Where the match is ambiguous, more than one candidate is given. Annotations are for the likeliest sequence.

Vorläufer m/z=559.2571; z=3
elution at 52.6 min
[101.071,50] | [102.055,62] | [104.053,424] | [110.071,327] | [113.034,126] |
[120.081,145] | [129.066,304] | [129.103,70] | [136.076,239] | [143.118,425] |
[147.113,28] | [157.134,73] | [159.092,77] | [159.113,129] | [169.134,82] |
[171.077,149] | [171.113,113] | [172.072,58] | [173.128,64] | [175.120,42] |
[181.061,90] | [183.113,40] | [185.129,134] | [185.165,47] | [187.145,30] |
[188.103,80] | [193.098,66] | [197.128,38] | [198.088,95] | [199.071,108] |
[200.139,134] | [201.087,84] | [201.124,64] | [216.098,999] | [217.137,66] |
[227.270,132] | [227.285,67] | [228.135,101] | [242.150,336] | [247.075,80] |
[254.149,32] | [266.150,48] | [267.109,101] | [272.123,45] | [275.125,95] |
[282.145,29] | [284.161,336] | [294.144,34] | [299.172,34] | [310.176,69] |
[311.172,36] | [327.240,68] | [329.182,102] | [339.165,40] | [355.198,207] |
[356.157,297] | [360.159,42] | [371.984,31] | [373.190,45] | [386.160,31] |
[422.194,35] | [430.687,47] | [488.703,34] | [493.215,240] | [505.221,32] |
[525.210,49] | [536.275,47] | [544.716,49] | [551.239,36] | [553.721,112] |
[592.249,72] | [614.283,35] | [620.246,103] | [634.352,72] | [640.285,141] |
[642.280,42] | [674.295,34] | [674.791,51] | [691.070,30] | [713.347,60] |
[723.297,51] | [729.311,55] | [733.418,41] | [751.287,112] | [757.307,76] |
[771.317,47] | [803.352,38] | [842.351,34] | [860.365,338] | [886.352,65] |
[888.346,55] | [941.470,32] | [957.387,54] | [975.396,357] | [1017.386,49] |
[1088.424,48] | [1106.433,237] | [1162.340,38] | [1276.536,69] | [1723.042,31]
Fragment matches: [(356.16, "y3 +HEA"), (493.22, "y4 +H"), (640.29, "y5 +F"), (803.35, "y6 +Y"), (860.37, "y7 +G"), (430.69, "y7(2+)"), (975.40, "y8 +D"), (1106.43, "y9 +M"), (553.72, "y9(2+)"), (1276.54, "y11 +GL"), (674.30, "y12(2+) +A"), (216.10, "b2 +TN"), (329.18, "b3 +L"), (201.09, "y2-H2O"), (842.35, "y7-H2O"), (957.39, "y8-H2O"), (1088.42, "y9-H2O"), (544.72, "y9-H2O(2+)"), (198.09, "b2-H2O"), (199.07, "b2-NH3"), (311.17, "b3-H2O"), (188.10, "a2"), (101.07, "internal-AG-CO"), (129.07, "internal-AG"), (143.12, "internal-GL-CO"), (157.13, "internal-LA-CO"), (171.11, "internal-GL"), (185.13, "internal-LA"), (200.14, "internal-NL-CO"), (228.14, "internal-NL"), (242.15, "internal-LAG"), (247.08, "internal-MD"), (267.11, "internal-HE"), (275.13, "internal-HH"), (299.17, "internal-NLA"), (360.16, "internal-LMD"), (373.19, "internal-AGLM"), (422.19, "internal-FHH"), (505.22, "internal-GYFH"), (551.24, "internal-FHHE"), (102.06, "immonium E"), (104.05, "immonium M"), (110.07, "immonium H"), (120.08, "immonium F"), (136.08, "immonium Y"), (674.79, "y12(2+) 13C")]
Candidates, best first:
1. TNLAGLMDGYFHHEA - 0.99
Calculated monoisotopic mass: 1674.7460 Da
Precursor error: +2.0 ppm
Backbone bonds with an ion: 10 of 14
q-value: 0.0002
Measured neutral mass: 1674.749 Da
Stretches of unproven order: T1-N2, G5-L6, H13-A15

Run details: Enzymatic digestion was performed using trypsin. MS/MS fragmentation: HCD.